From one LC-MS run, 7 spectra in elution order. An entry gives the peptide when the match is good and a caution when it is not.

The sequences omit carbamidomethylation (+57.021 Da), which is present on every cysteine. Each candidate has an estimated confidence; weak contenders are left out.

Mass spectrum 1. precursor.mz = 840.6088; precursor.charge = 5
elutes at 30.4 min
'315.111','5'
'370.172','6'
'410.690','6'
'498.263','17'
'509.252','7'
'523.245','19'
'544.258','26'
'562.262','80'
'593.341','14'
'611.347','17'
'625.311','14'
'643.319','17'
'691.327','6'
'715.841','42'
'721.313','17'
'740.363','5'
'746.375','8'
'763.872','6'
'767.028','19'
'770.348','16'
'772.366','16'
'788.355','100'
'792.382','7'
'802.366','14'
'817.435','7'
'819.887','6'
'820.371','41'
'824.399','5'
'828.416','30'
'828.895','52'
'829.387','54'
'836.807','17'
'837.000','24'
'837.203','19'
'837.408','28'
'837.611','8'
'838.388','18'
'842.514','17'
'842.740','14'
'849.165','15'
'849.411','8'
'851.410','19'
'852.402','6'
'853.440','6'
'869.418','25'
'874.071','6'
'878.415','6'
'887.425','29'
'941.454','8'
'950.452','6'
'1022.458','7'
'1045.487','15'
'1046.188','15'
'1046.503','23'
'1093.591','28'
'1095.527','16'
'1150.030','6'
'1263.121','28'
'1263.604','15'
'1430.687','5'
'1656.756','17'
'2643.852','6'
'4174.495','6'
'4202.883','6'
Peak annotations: 562.26 = y5 | 788.36 = y7 +PE | 887.43 = y8 +V | 1430.69 = y13 | 715.84 = y13++ | 1656.76 = y15 +PE | 828.90 = y15++ | 878.42 = y16++ +V | 1150.03 = y21++ | 767.03 = y21+++ | 838.39 = b7 | 837.41 = b15++ | 950.45 = b17++ +PE | 772.37 = b21+++ | 544.26 = y5-H2O | 770.35 = y7-H2O | 869.42 = y8-H2O | 819.89 = y15-H2O++ | 721.31 = b6-H2O | 820.37 = b7-H2O | 410.69 = b7-H2O++ | 1045.49 = b9-H2O | 523.25 = b9-H2O++ | 828.42 = b15-H2O++ | 941.45 = b17-H2O++ | 1263.12 = b23-NH3++ | 836.81 = p-H2O^5 | 837.00 = p-NH3^5 | 315.11 = int. PGC | 370.17 = int. PGNT | 498.26 = int. PGNTK | 611.35 = int. PGNTKI | 643.32 = int. PGCTKV | 837.20 = p-NH3^5 isotope
Peptide candidates:
- EPCHSKVPQPGNTKIPEPGCTKVPEPGCTKVPEPGCTK with an M+1 precursor 0.60

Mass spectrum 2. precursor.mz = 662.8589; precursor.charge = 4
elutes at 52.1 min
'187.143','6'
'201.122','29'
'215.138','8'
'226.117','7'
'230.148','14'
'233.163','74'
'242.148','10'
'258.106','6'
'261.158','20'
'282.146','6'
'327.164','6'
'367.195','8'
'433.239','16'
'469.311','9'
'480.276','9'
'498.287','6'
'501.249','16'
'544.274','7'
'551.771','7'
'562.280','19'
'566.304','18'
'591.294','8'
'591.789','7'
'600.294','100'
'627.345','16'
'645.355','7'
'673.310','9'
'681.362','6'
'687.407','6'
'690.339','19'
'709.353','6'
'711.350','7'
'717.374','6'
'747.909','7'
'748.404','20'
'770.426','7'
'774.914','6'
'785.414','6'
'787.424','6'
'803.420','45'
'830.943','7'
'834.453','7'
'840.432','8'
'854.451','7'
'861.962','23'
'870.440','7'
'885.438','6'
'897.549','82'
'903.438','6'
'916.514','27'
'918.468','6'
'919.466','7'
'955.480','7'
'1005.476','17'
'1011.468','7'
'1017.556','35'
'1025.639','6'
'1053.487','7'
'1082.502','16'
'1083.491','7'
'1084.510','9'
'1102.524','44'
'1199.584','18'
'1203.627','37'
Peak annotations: 433.24 = y4 | 562.28 = y5 +E | 690.34 = y6 +Q | 803.42 = y7 +L | 916.51 = y8 +L | 1017.56 = y9 +T | 1203.63 = y10 +W | 830.94 = y14++ | 261.16 = b2 +FL | 230.15 = y2-H2O | 544.27 = y5-H2O | 673.31 = y6-NH3 | 785.41 = y7-H2O | 870.44 = b7-H2O | 233.16 = a2
Peptide candidates:
- FLEQQNKVLDTKWTLLQEQGTK with an M+1 precursor 0.90

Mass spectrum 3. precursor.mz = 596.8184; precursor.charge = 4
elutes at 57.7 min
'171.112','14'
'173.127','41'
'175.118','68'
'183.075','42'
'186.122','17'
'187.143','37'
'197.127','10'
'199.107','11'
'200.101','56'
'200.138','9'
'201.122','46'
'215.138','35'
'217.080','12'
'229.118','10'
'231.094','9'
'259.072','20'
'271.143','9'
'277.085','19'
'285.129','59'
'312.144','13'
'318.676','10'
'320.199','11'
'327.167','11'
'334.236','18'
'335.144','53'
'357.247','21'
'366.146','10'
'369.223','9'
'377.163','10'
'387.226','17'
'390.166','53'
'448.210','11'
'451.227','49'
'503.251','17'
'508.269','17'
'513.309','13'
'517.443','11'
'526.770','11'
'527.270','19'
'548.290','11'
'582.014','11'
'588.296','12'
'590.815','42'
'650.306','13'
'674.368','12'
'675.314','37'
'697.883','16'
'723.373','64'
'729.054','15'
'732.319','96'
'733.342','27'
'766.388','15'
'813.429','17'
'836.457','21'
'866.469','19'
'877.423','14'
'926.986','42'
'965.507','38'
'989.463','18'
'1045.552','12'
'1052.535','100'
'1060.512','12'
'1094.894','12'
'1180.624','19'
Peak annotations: 175.12 = y1 +R | 451.23 = y3 +FE | 318.68 = y5++ +GK | 723.37 = y6 +S | 836.46 = y7 +L | 965.51 = y8 +E | 1052.54 = y9 +S | 526.77 = y9++ | 1180.62 = y10 +K | 590.82 = y10++ | 697.88 = y12++ +TL | 926.99 = y16++ | 729.05 = y19+++ +FGK | 200.10 = b2 +AQ | 183.08 = b2-NH3 | 766.39 = b14-NH3++
Peptide candidates:
- AQFGKDLTETLKSELSGKFER 0.99

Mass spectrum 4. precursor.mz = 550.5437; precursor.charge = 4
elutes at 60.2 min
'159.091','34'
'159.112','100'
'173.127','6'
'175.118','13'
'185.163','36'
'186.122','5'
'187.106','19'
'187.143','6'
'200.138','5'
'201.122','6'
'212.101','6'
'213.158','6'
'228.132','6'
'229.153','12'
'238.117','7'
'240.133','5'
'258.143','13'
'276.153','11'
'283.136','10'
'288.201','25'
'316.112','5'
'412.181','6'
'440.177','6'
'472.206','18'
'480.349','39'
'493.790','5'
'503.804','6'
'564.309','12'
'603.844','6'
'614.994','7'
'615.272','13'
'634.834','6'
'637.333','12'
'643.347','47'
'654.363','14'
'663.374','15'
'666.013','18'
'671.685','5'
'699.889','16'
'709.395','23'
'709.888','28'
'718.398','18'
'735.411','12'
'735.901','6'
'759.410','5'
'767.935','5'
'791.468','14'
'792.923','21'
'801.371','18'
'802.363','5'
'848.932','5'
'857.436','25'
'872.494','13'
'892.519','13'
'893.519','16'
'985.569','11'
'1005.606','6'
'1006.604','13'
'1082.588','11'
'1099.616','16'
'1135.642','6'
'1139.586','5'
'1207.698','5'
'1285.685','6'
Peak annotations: 276.15 = y2 +EK | 759.41 = y6 | 872.49 = y7 +L | 985.57 = y8 +L | 1099.62 = y9 +N | 1285.69 = y10 +W | 643.35 = y10++ | 699.89 = y11++ +I | 735.41 = y12++ +A | 792.92 = y13++ +D | 857.44 = y14++ +E | 671.69 = y17+++ +NGK | 187.11 = b2 +SV | 801.37 = b8 | 258.14 = y2-H2O | 1082.59 = y9-NH3 | 634.83 = y10-NH3++ | 848.93 = y14-NH3++ | 283.14 = b3-H2O | 159.11 = a2 | 186.12 = int. GK | 200.14 = int. NL-CO | 228.13 = int. NL | 316.11 = int. EDA | 159.09 = immonium W
Peptide candidates:
- SVNGKEDAIWNLLRQAQEK 0.99
Likely co-fragmented peptide: LVQTAELTKVFEIR (3+), giving 175.12 = y1 | 213.16 = b2 | 288.20 = y2 | 564.31 = y4 | 663.37 = y5 | 791.47 = y6 | 892.52 = y7 | 1005.61 = y8

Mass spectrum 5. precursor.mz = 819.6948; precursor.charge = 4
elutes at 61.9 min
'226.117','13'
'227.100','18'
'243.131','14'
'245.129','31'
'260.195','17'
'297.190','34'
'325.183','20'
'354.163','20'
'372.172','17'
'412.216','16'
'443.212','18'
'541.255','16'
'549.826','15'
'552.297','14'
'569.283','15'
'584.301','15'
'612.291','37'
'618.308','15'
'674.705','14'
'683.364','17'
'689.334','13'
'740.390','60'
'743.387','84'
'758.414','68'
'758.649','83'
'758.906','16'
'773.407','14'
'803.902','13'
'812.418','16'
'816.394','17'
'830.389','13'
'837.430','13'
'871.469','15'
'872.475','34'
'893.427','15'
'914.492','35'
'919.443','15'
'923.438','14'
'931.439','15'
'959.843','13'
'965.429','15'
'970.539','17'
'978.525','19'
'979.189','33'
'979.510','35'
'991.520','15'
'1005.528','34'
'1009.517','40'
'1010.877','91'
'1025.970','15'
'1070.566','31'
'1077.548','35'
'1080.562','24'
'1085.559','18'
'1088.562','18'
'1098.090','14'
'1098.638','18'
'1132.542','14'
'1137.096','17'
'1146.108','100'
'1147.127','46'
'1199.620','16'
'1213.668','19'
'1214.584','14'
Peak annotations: 743.39 = y6 | 970.54 = y8 +VK | 1098.64 = y9 +K | 549.83 = y9++ | 1213.67 = y10 +D | 674.71 = y17+++ | 1146.11 = y20++ +PAT | 978.53 = y27+++ | 1010.88 = y28+++ +P | 245.13 = b2 +MI | 297.19 = int. AKP | 325.18 = int. IPGG | 354.16 = int. LEE-H2O | 372.17 = int. LEE | 412.22 = int. PGGLS | 541.26 = int. PGGLSE
Peptide candidates:
- MIPGGLSEAKPATPEIQEIVDKVKPQLEEK with an M+1 precursor 0.90

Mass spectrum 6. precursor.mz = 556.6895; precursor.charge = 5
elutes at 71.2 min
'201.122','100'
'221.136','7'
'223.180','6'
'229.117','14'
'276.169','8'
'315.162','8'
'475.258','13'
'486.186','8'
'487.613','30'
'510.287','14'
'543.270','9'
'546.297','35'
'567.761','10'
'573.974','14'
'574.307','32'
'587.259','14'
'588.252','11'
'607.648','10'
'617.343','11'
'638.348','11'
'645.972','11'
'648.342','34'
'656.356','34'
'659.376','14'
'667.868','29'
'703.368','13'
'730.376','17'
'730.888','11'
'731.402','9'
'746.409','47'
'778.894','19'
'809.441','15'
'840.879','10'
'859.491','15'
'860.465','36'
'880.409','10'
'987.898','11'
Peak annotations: 475.26 = y4 | 546.30 = y5 +A | 659.38 = y6 +L | 746.41 = y7 +S | 859.49 = y8 +L | 487.61 = y13+++ | 860.47 = y16++ +SGD | 573.97 = y16+++ | 607.65 = y17+++ +T | 229.12 = b2 +DL | 543.27 = b5 +AKD | 656.36 = b6 +I | 638.35 = b6-H2O | 201.12 = a2 | 315.16 = int. AKD
Peptide candidates:
- DLAKDITSDTSGDFRNALLSLAKGDR 0.90

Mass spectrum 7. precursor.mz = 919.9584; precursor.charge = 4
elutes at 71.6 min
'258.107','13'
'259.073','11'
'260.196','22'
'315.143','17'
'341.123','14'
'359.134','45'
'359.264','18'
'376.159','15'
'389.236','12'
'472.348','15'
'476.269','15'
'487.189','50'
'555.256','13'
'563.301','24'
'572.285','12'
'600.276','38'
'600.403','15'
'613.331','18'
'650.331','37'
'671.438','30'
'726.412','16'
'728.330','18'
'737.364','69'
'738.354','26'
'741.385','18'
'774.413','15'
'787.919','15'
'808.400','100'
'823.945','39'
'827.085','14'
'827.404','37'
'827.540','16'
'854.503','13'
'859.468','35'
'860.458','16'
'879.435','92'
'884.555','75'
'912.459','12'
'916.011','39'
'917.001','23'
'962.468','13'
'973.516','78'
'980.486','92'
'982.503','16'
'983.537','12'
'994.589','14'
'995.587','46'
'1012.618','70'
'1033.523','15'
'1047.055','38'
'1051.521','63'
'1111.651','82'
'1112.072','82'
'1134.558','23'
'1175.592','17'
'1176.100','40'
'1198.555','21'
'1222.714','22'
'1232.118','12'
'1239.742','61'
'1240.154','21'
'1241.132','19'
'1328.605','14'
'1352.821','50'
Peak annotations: 389.24 = y3 +LEK | 476.27 = y4 +S | 563.30 = y5 +S | 650.33 = y6 +S | 737.36 = y7 +S | 808.40 = y8 +A | 879.44 = y9 +A | 980.49 = y10 +T | 1051.52 = y11 +A | 1198.56 = y12 +M(+15.99) | 728.33 = y14++ +QE | 613.33 = b5 | 726.41 = b6 +I | 854.50 = b7 +K | 983.54 = b8 +E | 1111.65 = b9 +K | 774.41 = b12++ +LCY | 823.95 = b13++ +V | 859.47 = b14++ +A | 916.01 = b15++ +L | 973.52 = b16++ +D | 1047.06 = b17++ +F | 741.39 = b18+++ +E | 1175.59 = b19++ +Q | 827.09 = b20+++ +E | 1134.56 = b30+++ | 962.47 = y10-H2O | 1033.52 = y11-H2O | 258.11 = int. EQ | 1176.10 = b19++ isotope
Peptide candidates:
- EIVRDIKEKLCYVALDFEQEM(+15.99)ATAASSSSLEK 0.99

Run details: The specimen is from Homo sapiens. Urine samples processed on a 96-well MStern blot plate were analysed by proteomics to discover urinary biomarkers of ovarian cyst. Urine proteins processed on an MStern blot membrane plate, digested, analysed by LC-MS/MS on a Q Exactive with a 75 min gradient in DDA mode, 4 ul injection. Conditions of this sample: material: urine; method: MStern blot, Q Exactive, 75 min gradient, DDA. Cleavage enzyme: trypsin. Method used for fragmentation: HCD.